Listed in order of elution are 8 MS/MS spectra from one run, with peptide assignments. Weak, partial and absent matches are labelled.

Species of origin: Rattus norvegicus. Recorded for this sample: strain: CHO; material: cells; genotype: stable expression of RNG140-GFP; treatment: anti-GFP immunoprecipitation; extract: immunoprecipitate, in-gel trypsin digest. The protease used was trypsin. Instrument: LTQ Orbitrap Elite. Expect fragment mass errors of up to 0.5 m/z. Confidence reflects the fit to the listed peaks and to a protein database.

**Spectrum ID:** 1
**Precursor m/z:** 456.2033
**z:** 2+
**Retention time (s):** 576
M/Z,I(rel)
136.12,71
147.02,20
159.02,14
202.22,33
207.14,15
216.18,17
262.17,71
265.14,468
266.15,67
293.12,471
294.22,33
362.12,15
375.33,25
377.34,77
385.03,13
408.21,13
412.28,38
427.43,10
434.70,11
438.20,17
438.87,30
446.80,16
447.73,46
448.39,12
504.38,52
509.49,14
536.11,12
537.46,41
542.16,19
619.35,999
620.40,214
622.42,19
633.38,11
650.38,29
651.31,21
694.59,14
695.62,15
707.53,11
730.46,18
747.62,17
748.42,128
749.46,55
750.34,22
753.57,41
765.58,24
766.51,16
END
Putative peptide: YEDEIN[Deamidated]K, probability 0.99
Intensity explained: 74% | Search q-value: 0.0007
Ion assignments: 262.17 is y(2) +N[Deamidated]K, 375.33 is y(3) +I, 504.38 is y(4) +E, 619.35 is y(5) +D, 748.42 is y(6) +E, 293.12 is b(2) +YE, 650.38 is b(5) +DEI, 265.14 is a(2), 620.40 is y(5) iso1, 749.46 is y(6) iso1

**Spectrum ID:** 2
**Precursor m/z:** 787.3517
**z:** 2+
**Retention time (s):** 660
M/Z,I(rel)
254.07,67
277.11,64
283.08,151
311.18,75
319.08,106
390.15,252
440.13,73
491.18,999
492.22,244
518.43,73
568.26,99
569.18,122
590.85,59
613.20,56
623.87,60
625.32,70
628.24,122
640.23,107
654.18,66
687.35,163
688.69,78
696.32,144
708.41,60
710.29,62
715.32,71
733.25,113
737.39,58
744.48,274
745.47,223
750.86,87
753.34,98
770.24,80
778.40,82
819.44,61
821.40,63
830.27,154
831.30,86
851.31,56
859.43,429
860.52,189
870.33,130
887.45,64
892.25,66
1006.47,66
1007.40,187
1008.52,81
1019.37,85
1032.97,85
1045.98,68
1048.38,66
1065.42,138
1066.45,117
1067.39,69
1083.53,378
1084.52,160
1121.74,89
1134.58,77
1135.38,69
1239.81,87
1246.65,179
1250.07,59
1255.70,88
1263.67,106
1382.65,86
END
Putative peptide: FYEQM[Oxidation]N[Deamidated]GPVTAGSR, probability 0.99
Intensity explained: 59% | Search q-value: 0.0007
Ion assignments: 319.08 is y(3) +GSR, 390.15 is y(4) +A, 491.18 is y(5) +T, 687.35 is y(7) +PV, 744.48 is y(8) +G, 859.43 is y(9) +N[Deamidated], 1006.47 is y(10) +M[Oxidation], 1134.58 is y(11) +Q, 1263.67 is y(12) +E, 311.18 is b(2) +FY, 440.13 is b(3) +E, 568.26 is b(4) +Q, 715.32 is b(5) +M[Oxidation], 830.27 is b(6) +N[Deamidated], 887.45 is b(7) +G, 1083.53 is b(9) +PV, 1255.70 is b(11) +TA, 870.33 is b(7)-NH3, 1065.42 is b(9)-H2O, 1382.65 is b(13)-NH3, 283.08 is a(2), 778.40 is precursor-H2O^2, 492.22 is y(5) iso1, 831.30 is b(6) iso1, 860.52 is y(9) iso1, 1084.52 is b(9) iso1, 1135.38 is y(11) iso1

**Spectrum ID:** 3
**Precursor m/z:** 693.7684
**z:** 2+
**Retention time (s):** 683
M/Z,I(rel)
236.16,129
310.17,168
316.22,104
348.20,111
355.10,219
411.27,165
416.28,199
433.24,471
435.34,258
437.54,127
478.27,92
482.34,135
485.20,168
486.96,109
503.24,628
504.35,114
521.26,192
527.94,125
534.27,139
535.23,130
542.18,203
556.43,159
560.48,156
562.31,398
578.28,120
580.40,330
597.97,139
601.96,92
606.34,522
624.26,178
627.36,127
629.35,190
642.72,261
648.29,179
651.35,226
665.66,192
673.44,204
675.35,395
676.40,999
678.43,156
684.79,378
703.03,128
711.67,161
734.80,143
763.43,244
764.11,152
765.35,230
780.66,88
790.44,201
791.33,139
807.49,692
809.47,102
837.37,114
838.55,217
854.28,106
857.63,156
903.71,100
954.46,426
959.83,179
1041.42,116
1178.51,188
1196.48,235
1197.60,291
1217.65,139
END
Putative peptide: DSETFNSGDSGVGD, probability 0.65; alternatively something unlisted, probability 0.35
Ion assignments: 606.34 is y(7), 807.49 is y(9) +NS, 954.46 is y(10) +F, 433.24 is b(4), 580.40 is b(5) +F, 838.55 is b(8) +NSG, 1196.48 is b(12), 562.31 is b(5)-H2O, 676.40 is b(6)-H2O, 763.43 is b(7)-H2O, 1178.51 is b(12)-H2O, 684.79 is precursor-H2O^2

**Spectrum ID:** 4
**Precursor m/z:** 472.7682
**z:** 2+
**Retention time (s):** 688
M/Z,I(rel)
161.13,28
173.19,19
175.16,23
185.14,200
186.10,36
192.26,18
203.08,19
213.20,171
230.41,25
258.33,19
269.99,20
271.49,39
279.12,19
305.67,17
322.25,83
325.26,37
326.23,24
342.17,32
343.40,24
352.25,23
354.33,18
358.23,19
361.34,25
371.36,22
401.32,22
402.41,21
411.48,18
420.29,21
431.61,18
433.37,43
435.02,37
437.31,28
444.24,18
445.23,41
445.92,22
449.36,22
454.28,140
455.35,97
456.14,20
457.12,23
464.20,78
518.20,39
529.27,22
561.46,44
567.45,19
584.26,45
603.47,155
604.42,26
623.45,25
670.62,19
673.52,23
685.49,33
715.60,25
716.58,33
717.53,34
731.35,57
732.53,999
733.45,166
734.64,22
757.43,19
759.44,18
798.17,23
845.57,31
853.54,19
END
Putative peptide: VIQ[Deamidated]EIVDK, probability 0.95
Intensity explained: 58% | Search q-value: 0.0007
Ion assignments: 361.34 is y(3) +VDK, 603.47 is y(5) +EI, 732.53 is y(6) +Q[Deamidated], 845.57 is y(7) +I, 213.20 is b(2) +VI, 342.17 is b(3) +Q[Deamidated], 584.26 is b(5) +EI, 325.26 is b(3)-NH3, 454.28 is b(4)-NH3, 185.14 is a(2), 604.42 is y(5) iso1, 733.45 is y(6) iso1

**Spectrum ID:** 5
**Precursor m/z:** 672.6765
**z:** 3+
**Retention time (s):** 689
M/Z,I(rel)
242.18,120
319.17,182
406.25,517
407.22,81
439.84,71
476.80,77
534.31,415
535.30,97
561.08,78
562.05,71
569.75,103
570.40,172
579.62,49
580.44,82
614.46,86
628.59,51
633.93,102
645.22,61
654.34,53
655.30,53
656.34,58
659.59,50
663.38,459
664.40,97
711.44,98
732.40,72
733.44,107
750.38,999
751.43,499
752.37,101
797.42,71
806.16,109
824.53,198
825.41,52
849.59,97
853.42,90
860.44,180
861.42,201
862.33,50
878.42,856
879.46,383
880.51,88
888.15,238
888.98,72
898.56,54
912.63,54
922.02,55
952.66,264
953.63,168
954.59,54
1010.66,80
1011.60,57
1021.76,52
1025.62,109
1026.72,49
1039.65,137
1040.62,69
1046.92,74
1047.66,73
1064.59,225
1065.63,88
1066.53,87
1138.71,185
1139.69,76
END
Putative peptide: KLPPGSW[Oxidation]AVSVQSEQSGSR, probability 0.60; alternatively KLPP[Oxidation]GSWAVSVQSEQSGSR, probability 0.15; alternatively something unlisted, probability 0.25
The site of the modification is ambiguous.
Ion assignments (top candidate): 319.17 is y(3) +GSR, 406.25 is y(4) +S, 534.31 is y(5) +Q, 663.38 is y(6) +E, 750.38 is y(7) +S, 878.42 is y(8) +Q, 439.84 is y(8)^2, 1064.59 is y(10) +SV, 888.15 is y(17)^2, 242.18 is b(2) +KL, 580.44 is b(6), 853.42 is b(8) +W[Oxidation]A, 952.66 is b(9) +V, 476.80 is b(9)^2, 1039.65 is b(10) +S, 1138.71 is b(11) +V, 569.75 is b(11)^2, 633.93 is b(12)^2 +Q, 806.16 is b(15)^2 +SEQ, 849.59 is b(16)^2 +S, 732.40 is y(7)-H2O, 860.44 is y(8)-H2O, 861.42 is y(8)-NH3, 912.63 is b(18)-H2O^2, 407.22 is y(4) iso1, 535.30 is y(5) iso1, 664.40 is y(6) iso1, 751.43 is y(7) iso1, 862.33 is y(8)-NH3 iso1, 879.46 is y(8) iso1, 953.63 is b(9) iso1, 1040.62 is b(10) iso1, 1065.63 is y(10) iso1, 1139.69 is b(11) iso1

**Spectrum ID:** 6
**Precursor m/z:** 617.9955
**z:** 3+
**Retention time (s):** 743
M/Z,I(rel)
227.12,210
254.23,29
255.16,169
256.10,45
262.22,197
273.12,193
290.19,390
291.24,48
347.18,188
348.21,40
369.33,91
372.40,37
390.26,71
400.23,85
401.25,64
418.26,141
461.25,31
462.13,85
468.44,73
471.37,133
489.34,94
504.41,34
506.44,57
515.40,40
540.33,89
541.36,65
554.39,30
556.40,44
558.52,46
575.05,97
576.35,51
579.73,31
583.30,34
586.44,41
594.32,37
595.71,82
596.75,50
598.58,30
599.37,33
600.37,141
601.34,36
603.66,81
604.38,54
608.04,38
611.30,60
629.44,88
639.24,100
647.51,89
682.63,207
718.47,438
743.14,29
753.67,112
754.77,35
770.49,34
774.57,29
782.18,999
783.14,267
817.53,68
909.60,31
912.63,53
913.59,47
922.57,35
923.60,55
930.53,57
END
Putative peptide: SW[Oxidation]GAASAGLLPNDKVPPR, probability 0.75; alternatively something unlisted, probability 0.25
Ion assignments: 369.33 is y(3) +PPR, 468.44 is y(4) +V, 922.57 is y(8), 462.13 is y(8)^2, 575.05 is y(10)^2 +LL, 603.66 is y(11)^2 +G, 639.24 is y(12)^2 +A, 682.63 is y(13)^2 +S, 753.67 is y(15)^2 +AA, 782.18 is y(16)^2 +G, 290.19 is b(2) +SW[Oxidation], 347.18 is b(3) +G, 418.26 is b(4) +A, 489.34 is b(5) +A, 576.35 is b(6) +S, 647.51 is b(7) +A, 817.53 is b(9) +GL, 930.53 is b(10) +L, 254.23 is y(2)-H2O, 255.16 is y(2)-NH3, 471.37 is b(5)-H2O, 262.22 is a(2), 400.23 is b(4)-H2O or b(9)-H2O^2

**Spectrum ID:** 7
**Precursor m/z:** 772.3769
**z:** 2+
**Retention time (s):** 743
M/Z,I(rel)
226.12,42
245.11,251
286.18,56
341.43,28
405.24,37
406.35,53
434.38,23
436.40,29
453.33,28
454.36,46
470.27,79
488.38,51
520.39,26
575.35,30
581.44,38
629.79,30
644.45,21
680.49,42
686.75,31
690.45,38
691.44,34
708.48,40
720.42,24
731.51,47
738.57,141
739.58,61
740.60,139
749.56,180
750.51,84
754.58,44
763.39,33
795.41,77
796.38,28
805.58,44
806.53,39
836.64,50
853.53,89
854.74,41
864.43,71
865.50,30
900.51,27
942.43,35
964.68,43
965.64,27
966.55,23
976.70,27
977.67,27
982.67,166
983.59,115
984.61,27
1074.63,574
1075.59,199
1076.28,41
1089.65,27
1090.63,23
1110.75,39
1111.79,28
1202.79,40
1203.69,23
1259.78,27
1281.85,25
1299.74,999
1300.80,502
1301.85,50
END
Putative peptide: PM[Oxidation]PQPIDSSSPFPK, probability 0.95
Intensity explained: 60% | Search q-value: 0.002
Ion assignments: 488.38 is y(4), 575.35 is y(5) +S, 749.56 is y(7) +SS, 1074.63 is y(10) +PID, 1202.79 is y(11) +Q, 1299.74 is y(12) +P, 245.11 is b(2) +PM[Oxidation], 470.27 is b(4) +PQ, 680.49 is b(6) +PI, 795.41 is b(7) +D, 644.45 is y(6)-H2O, 731.51 is y(7)-H2O, 453.33 is b(4)-NH3, 750.51 is y(7) iso1, 796.38 is b(7) iso1, 1075.59 is y(10) iso1, 1203.69 is y(11) iso1, 1300.80 is y(12) iso1

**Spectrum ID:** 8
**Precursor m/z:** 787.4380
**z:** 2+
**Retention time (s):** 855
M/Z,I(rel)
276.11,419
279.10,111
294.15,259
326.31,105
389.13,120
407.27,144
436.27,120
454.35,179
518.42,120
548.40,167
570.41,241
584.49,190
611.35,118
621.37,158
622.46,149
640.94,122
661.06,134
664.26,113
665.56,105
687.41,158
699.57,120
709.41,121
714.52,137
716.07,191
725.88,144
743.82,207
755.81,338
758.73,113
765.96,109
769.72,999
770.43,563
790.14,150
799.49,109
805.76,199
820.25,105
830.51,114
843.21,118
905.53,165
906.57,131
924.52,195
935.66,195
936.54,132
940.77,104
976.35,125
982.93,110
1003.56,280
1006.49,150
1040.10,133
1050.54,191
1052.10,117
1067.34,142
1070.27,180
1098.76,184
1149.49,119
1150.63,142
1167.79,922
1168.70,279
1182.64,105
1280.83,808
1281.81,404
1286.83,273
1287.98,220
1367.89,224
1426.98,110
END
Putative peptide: IIVDELKQEVISTS, probability 0.60; alternatively something unlisted, probability 0.40
Ion assignments: 294.15 is y(3) +STS, 407.27 is y(4) +I, 326.31 is b(3) +IIV, 570.41 is b(5) +DE, 1167.79 is b(10), 1280.83 is b(11) +I, 1367.89 is b(12) +S, 1150.63 is b(10)-NH3, 665.56 is b(6)-H2O or y(12)-H2O^2, 1168.70 is b(10) iso1, 1281.81 is b(11) iso1